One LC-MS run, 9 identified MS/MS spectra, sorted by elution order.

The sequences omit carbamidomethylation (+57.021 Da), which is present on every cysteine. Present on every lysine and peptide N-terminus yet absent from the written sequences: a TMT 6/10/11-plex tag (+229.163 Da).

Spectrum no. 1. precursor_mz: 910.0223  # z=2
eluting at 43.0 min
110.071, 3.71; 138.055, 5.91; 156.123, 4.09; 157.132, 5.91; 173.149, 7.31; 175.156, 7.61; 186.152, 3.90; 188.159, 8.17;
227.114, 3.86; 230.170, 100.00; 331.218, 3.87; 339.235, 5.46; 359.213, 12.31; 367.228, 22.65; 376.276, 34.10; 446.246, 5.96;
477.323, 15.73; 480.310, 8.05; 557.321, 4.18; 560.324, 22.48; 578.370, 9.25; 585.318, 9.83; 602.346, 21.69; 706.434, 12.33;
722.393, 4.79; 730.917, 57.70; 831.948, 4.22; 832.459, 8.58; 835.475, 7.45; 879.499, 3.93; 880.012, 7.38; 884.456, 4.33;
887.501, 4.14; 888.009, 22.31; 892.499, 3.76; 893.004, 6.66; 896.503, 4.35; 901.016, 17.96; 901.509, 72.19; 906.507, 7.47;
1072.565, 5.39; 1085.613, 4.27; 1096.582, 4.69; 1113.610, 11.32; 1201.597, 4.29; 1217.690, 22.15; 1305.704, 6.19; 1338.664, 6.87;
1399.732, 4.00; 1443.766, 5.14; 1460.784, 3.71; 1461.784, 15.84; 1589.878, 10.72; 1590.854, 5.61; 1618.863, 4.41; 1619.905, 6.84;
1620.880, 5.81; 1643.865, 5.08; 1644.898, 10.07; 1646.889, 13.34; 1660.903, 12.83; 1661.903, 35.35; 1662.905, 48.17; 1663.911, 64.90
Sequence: ESRPLTAEQTTK [very strong]
Bond coverage: 9 of 11; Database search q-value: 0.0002
Fragment ions: 376.276: y1+ +K, 477.323: y2+ +T, 578.370: y3+ +T, 706.434: y4+ +Q, 835.475: y5+ +E, 906.507: y6+ +A, 1217.690: y9+ +PLT, 730.917: y11++ +SR, 359.213: b1+ +E, 446.246: b2+ +S, 602.346: b3+ +R, 1113.610: b8+, 1443.766: b11+ +QTT, 585.318: b3-NH3+, 896.503: b6-NH3+, 1096.582: b8-NH3+, 331.218: a1+, 1085.613: a8+, 901.016: parent-H2O++, 901.509: parent-NH3++, 230.170: intact tag

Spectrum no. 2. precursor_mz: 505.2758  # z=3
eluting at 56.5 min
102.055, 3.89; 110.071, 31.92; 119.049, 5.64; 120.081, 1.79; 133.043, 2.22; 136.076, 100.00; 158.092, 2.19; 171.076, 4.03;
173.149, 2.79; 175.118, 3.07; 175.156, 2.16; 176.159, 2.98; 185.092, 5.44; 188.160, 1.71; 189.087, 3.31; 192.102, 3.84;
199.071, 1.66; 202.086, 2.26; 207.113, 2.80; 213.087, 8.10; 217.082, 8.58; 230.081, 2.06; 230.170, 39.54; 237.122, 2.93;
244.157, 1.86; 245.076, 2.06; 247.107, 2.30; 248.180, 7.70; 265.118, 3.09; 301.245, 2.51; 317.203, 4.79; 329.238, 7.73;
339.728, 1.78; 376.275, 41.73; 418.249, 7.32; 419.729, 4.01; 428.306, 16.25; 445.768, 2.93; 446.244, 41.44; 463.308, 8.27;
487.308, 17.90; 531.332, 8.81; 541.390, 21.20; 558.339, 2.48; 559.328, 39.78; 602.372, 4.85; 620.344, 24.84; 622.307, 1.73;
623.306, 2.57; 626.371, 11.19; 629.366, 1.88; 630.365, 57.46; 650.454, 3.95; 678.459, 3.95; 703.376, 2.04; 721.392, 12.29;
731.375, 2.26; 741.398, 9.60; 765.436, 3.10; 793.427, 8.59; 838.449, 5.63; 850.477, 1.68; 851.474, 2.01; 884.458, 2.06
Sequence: SEIAYTDEK [very strong]
Bond coverage: 7 of 8; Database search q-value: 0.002
Fragment ions: 376.275: y1+ +K, 620.344: y3+ +DE, 721.392: y4+ +T, 884.458: y5+ +Y, 317.203: b1+ +S, 446.244: b2+ +E, 559.328: b3+ +I, 630.365: b4+ +A, 793.427: b5+ +Y, 487.308: y2-H2O+, 244.157: y2-H2O++, 703.376: y4-H2O+, 418.249: a2+, 531.332: a3+, 602.372: a4+, 765.436: a5+, 189.087: TD-CO internal, 199.071: TD-H2O internal, 217.082: TD internal, 237.122: YT-CO internal, 245.076: DE internal, 247.107: YT-H2O internal, 265.118: YT internal, 102.055: imm(E), 136.076: imm(Y), 230.170: intact tag
Looks chimeric with: VVLHPDYSK, charge 3, m/z 505.97; its peaks: 428.306: b2+, 463.308: y2+, 541.390: b3+, 626.371: y3+, 741.398: y4+, 838.449: y5+

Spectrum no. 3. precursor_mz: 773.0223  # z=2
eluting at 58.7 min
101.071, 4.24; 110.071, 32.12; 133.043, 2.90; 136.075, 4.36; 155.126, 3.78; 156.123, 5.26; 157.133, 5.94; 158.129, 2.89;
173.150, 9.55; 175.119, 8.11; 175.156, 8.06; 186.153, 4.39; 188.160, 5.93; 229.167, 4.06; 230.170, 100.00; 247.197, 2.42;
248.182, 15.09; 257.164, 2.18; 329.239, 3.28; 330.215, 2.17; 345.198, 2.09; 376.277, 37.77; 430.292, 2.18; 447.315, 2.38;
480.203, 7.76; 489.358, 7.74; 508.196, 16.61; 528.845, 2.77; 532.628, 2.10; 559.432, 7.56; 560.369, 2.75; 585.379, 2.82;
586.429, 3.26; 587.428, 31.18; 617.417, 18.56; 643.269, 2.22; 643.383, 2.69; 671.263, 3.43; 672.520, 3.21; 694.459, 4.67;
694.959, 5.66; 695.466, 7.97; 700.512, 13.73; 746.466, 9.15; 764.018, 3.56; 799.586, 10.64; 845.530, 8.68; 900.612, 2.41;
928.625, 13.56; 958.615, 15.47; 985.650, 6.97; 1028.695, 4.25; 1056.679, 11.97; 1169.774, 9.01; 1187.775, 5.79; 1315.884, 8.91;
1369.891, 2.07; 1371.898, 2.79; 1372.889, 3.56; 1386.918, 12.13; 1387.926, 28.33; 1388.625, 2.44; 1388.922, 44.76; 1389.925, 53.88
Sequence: KLVEGALK [very strong]
Bond coverage: 7 of 7; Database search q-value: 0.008
Fragment ions: 376.277: y1+ +K, 489.358: y2+ +L, 617.417: y4+ +GA, 746.466: y5+ +E, 845.530: y6+ +V, 958.615: y7+ +L, 587.428: b1+ +K, 700.512: b2+ +L, 799.586: b3+ +V, 928.625: b4+ +E, 985.650: b5+ +G, 1056.679: b6+ +A, 528.845: b6++, 1169.774: b7+ +L, 585.379: b7++, 559.432: a1+, 672.520: a2+, 1028.695: a6+, 764.018: parent-H2O++, 230.170: intact tag

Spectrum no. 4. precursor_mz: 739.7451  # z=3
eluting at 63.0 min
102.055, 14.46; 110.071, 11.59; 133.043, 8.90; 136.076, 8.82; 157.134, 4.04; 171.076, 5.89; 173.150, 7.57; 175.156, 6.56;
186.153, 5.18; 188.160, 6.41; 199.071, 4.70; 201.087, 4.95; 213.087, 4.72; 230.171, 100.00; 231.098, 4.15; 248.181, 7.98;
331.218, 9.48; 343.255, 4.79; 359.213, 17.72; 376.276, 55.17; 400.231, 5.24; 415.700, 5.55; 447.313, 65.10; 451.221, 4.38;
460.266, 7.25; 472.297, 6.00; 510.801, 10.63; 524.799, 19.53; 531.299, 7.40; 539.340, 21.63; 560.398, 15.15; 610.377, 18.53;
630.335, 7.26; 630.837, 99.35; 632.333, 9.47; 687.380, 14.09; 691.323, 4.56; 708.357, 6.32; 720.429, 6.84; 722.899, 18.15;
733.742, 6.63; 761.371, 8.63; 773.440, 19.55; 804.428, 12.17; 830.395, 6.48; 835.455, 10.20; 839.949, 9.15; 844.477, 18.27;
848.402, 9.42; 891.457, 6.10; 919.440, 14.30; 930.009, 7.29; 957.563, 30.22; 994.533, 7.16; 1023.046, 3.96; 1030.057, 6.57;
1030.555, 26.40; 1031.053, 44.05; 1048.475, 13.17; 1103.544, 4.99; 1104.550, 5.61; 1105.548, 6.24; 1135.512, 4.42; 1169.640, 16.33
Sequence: ETACKPDIAYAYK [very strong]
Bond coverage: 11 of 12; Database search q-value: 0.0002
Fragment ions: 376.276: y1+ +K, 539.340: y2+ +Y, 610.377: y3+ +A, 773.440: y4+ +Y, 844.477: y5+ +A, 957.563: y6+ +I, 1169.640: y8+ +PD, 930.009: y12++, 359.213: b1+ +E, 460.266: b2+ +T, 531.299: b3+ +A, 691.323: b4+ +C, 524.799: b5++ +K, 630.837: b7++ +PD, 687.380: b8++ +I, 722.899: b9++ +A, 804.428: b10++ +Y, 839.949: b11++ +A, 835.455: y10-NH3++, 331.218: a1+, 733.742: parent-H2O+++, 213.087: PD internal, 102.055: imm(E), 133.043: imm(C(cam)), 136.076: imm(Y), 230.171: intact tag

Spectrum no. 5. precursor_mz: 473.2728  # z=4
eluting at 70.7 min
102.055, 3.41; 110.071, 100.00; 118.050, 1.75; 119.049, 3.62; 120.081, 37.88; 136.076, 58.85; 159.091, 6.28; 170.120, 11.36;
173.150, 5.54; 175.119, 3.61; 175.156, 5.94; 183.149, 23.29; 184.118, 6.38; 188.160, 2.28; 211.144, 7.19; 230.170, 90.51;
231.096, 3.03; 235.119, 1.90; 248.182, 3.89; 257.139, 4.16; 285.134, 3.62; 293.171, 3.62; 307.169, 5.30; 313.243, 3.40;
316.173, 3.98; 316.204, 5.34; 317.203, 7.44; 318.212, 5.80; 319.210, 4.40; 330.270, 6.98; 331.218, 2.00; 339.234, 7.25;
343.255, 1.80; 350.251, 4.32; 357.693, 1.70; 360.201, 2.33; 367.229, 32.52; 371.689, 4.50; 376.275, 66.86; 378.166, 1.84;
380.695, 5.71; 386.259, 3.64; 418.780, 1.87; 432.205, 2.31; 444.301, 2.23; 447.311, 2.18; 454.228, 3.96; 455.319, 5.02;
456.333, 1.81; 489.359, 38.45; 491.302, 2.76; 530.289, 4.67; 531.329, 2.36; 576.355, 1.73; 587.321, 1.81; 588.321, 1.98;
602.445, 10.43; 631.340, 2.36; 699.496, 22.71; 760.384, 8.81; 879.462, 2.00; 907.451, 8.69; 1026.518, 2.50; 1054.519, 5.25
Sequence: HYTEFFHPILK [very strong]
Bond coverage: 10 of 10; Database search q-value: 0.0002
Fragment ions: 376.275: y1+ +K, 489.359: y2+ +L, 602.445: y3+ +I, 699.496: y4+ +P, 350.251: y4++, 418.780: y5++ +H, 367.229: b1+ +H, 184.118: b1++, 530.289: b2+ +Y, 631.340: b3+ +T, 316.173: b3++, 760.384: b4+ +E, 380.695: b4++, 907.451: b5+ +F, 454.228: b5++, 1054.519: b6+ +F, 307.169: b3-H2O++, 371.689: b4-H2O++, 339.234: a1+, 1026.518: a6+, 183.149: PI-CO internal, 211.144: PI internal, 231.096: TE internal, 235.119: HP internal, 257.139: FH-CO internal, 285.134: FH internal, 378.166: TEF internal, 432.205: FFH internal, 102.055: imm(E), 110.071: imm(H), 120.081: imm(F), 136.076: imm(Y), 230.170: intact tag

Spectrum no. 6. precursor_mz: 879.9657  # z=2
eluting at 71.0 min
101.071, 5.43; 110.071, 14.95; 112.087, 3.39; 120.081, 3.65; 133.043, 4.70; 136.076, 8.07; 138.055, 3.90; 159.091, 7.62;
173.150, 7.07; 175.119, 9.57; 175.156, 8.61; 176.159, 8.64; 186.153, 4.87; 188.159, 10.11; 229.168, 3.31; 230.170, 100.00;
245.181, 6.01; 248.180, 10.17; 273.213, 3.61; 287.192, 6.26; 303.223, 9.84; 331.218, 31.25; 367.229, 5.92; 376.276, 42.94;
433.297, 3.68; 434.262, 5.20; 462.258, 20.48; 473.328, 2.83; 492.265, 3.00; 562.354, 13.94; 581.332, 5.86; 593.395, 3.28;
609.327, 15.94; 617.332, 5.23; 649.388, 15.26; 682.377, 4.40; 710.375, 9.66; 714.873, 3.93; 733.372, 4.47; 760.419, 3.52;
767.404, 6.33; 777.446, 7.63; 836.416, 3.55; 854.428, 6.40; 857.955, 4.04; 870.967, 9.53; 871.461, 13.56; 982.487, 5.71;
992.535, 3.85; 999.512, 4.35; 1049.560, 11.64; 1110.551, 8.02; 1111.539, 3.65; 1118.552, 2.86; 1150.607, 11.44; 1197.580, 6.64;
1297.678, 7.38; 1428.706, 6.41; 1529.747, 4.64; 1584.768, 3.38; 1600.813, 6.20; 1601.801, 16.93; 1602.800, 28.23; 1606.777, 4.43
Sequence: TMFTGSQQSWK [very strong]
Bond coverage: 10 of 10; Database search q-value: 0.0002; Source protein: Phosphatidylinositol-glycan-specific phospholipase D (GPLD1, A0A8P0PCS1); Taxon: Canis lupus
Fragment ions: 376.276: y1+ +K, 562.354: y2+ +W, 649.388: y3+ +S, 777.446: y4+ +Q, 992.535: y6+ +SQ, 1049.560: y7+ +G, 1150.607: y8+ +T, 1297.678: y9+ +F, 1428.706: y10+ +M, 331.218: b1+ +T, 462.258: b2+ +M, 609.327: b3+ +F, 710.375: b4+ +T, 767.404: b5+ +G, 854.428: b6+ +S, 982.487: b7+ +Q, 1110.551: b8+ +Q, 1197.580: b9+ +S, 760.419: y4-NH3+, 836.416: b6-H2O+, 303.223: a1+, 434.262: a2+, 581.332: a3+, 682.377: a4+, 870.967: parent-H2O++, 871.461: parent-NH3++, 101.071: imm(Q), 120.081: imm(F), 159.091: imm(W), 230.170: intact tag

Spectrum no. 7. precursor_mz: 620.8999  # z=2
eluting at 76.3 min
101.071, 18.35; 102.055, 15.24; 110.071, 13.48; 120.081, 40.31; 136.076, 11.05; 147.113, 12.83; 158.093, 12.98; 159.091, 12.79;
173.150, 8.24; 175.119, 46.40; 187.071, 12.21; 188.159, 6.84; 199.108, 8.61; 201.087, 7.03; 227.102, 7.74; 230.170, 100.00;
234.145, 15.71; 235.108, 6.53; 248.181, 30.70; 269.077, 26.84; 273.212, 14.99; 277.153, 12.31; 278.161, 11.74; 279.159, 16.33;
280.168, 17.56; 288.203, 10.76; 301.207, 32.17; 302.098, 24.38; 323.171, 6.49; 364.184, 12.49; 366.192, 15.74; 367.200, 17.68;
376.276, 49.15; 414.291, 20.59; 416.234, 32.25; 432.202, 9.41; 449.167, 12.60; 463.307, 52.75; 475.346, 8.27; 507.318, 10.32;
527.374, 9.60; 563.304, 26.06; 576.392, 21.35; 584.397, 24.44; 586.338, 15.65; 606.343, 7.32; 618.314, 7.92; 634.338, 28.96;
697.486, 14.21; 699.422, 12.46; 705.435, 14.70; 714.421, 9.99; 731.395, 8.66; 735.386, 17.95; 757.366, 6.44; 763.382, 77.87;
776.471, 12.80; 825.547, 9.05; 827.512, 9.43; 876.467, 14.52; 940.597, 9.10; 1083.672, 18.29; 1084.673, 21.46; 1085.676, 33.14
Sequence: ALLGLQQLR [very strong]
Bond coverage: 8 of 8; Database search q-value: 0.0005
Fragment ions: 175.119: y1+ +R, 288.203: y2+ +L, 714.421: y6+, 827.512: y7+ +L, 940.597: y8+ +L, 301.207: b1+ +A, 414.291: b2+ +L, 527.374: b3+ +L, 584.397: b4+ +G, 697.486: b5+ +L, 825.547: b6+ +Q, 158.093: y1-NH3+, 273.212: a1+, 101.071: imm(Q), 230.170: intact tag

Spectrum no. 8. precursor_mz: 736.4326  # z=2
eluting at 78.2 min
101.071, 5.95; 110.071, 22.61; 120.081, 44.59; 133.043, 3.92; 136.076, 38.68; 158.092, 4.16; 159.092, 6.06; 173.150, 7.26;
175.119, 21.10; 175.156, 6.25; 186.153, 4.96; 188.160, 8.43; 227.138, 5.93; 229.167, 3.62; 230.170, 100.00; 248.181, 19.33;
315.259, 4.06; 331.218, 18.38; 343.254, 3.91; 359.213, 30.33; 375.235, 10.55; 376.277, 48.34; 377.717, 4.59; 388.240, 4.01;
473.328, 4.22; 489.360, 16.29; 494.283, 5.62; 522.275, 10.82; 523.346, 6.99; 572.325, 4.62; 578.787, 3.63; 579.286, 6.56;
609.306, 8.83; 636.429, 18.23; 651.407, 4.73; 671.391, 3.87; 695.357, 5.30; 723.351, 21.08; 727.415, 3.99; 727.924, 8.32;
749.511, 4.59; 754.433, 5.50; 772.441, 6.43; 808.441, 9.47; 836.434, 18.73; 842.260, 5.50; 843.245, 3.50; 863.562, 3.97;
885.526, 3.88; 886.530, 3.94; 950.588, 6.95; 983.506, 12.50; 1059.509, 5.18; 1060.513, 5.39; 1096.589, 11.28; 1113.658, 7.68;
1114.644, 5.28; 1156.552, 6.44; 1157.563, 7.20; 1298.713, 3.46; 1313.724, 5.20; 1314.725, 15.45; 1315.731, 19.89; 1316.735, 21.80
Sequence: EYSNIFLK [very strong]
Bond coverage: 7 of 7; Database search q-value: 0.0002; Source protein: Coagulation factor IX (F9, P19540); Taxon: Canis lupus
Fragment ions: 376.277: y1+ +K, 489.360: y2+ +L, 636.429: y3+ +F, 749.511: y4+ +I, 863.562: y5+ +N, 950.588: y6+ +S, 1113.658: y7+ +Y, 359.213: b1+ +E, 522.275: b2+ +Y, 609.306: b3+ +S, 723.351: b4+ +N, 836.434: b5+ +I, 983.506: b6+ +F, 1096.589: b7+ +L, 331.218: a1+, 494.283: a2+, 695.357: a4+, 808.441: a5+, 727.924: parent-NH3++, 120.081: imm(F), 136.076: imm(Y), 230.170: intact tag

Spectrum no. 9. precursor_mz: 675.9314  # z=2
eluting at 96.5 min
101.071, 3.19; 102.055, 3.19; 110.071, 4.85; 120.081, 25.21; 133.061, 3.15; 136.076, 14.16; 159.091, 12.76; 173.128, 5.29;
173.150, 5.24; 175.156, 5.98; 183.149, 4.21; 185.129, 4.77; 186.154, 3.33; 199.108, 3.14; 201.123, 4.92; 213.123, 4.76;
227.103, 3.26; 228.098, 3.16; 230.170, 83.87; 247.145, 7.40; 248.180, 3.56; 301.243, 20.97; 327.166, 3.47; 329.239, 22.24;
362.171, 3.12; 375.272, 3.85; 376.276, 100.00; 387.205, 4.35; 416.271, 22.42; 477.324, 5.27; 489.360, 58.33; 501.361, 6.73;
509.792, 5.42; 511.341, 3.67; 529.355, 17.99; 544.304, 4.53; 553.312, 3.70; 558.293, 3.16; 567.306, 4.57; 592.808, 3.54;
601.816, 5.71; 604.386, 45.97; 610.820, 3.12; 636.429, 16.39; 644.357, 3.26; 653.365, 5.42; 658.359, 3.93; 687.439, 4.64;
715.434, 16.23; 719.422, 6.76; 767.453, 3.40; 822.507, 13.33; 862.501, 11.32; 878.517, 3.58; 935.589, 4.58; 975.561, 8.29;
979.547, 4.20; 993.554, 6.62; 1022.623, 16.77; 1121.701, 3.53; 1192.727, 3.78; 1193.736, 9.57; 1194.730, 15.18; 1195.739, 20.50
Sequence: VSLWFLK [very strong]
Bond coverage: 6 of 6; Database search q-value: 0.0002; Source protein: Apolipoprotein B (APOB, A0A8I3S4D1); Taxon: Canis lupus
Fragment ions: 376.276: y1+ +K, 489.360: y2+ +L, 636.429: y3+ +F, 822.507: y4+ +W, 935.589: y5+ +L, 1022.623: y6+ +S, 329.239: b1+ +V, 416.271: b2+ +S, 529.355: b3+ +L, 715.434: b4+ +W, 862.501: b5+ +F, 511.341: b3-H2O+, 301.243: a1+, 501.361: a3+, 687.439: a4+, 173.128: SL-CO internal, 201.123: SL internal, 387.205: SLW internal, 120.081: imm(F), 159.091: imm(W), 230.170: intact tag

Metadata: The sample was taken from Canis lupus. Sample conditions: material: serum. Enzyme: trypsin. Analysis was carried out on Q Exactive.